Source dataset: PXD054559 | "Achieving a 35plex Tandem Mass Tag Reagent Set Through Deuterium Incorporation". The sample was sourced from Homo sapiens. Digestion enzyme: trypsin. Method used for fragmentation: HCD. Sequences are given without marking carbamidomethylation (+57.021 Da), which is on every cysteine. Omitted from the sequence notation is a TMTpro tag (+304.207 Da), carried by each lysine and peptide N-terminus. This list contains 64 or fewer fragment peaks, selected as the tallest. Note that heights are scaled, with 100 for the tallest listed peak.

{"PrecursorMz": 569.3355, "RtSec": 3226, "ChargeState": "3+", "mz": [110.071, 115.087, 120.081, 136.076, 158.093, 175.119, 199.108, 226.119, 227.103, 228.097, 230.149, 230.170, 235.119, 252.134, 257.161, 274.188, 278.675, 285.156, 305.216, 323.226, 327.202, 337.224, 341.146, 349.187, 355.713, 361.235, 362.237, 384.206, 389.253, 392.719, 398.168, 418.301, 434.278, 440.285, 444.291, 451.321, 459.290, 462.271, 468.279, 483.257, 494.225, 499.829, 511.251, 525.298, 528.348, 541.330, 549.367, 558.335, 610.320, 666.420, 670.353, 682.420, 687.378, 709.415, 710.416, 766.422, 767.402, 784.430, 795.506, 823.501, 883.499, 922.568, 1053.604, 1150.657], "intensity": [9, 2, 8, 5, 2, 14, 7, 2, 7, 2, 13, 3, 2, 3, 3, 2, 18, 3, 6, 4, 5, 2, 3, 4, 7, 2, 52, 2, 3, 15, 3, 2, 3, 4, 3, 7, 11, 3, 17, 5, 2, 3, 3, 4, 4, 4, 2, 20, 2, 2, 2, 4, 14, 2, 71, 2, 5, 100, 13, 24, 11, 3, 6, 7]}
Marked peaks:
y1-NH3 158.093
y1 175.119
int PE-CO 199.108
int PE 227.103
int PPG 252.134
y2-NH3 257.161
y2 274.188
int NGL 285.156
tag ion 305.216
int PEN 341.146
int PPPG 349.187
b1 362.237
y7-NH3^2+ 384.206
y7^2+ 392.719
int PENG 398.168
y4 444.291
b2 459.290
int PPPGI 462.271
int PENGL 511.251
a3 528.348
y5 558.335
int PENGLV 610.320
y6-NH3 670.353
a5 682.420
y6 687.378
b5 710.416
y7-H2O 766.422
y7-NH3 767.402
y7 784.430
a6 795.506
b6 823.501
y8 883.499
b7 922.568
y10 1053.604
y11 1150.657
Proposed sequence: GPPPGIVPENGLVR (0.99)
Modifications: only the fixed ones
Precursor mass error: -0.0 ppm
Explained intensity: 75%
Protein: Protein FAM193B (FAM193B, Q96PV7)
Protein positions: 652-665
Organism: Homo sapiens
Observed mass: 1704.985 Da
Residues the ladder does not order: G11-L12